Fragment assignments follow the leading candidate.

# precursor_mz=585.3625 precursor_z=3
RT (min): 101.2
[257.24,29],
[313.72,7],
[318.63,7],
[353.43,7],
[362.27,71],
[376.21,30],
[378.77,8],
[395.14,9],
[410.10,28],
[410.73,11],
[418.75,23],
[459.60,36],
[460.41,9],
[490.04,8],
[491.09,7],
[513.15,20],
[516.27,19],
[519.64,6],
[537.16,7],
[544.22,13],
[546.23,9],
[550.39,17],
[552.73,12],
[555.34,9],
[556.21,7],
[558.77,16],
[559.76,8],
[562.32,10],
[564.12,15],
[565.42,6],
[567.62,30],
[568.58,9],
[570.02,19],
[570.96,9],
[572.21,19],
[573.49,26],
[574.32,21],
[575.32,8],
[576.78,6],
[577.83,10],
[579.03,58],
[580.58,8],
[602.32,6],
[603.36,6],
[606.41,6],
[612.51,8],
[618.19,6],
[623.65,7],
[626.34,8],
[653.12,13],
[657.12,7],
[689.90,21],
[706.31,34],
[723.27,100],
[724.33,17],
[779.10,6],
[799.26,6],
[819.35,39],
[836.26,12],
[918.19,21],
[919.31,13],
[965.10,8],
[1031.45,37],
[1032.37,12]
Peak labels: 376.21 y1 +K[TMT6plex] | 513.15 y2 +H | 257.24 y2(2+) | 626.34 y3 +L | 313.72 y3(2+) | 723.27 y4 +P | 362.27 y4(2+) | 836.26 y5 +L | 418.75 y5(2+) | 706.31 b6 | 819.35 b7 +L | 410.10 b7(2+) | 918.19 b8 +V | 459.60 b8(2+) | 1031.45 b9 +L | 516.27 b9(2+) | 689.90 b12(2+) +PLH | 724.33 y4 M+1 | 919.31 b8 M+1 | 1032.37 b9 M+1
Leading candidate: [TMT6plex]-SGGGAFLVLPLHK[TMT6plex] (almost certain)
Mass error: +0.0 ppm
Explained intensity: 53%
Backbone bonds with an ion: 7 of 12
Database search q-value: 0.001
From protein: Coronin-1C (Coro1c, Q9WUM4)
Position in protein: 53-65
Observed mass: 1753.066 Da
Order not shown by the fragments: S1-F6

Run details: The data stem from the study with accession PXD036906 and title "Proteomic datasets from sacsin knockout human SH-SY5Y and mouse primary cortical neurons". The sample under study is from Mus musculus. Cleaved with trypsin. MS2 fragmentation method: CID. Fragments were measured at unit resolution, so match them within 0.5 m/z.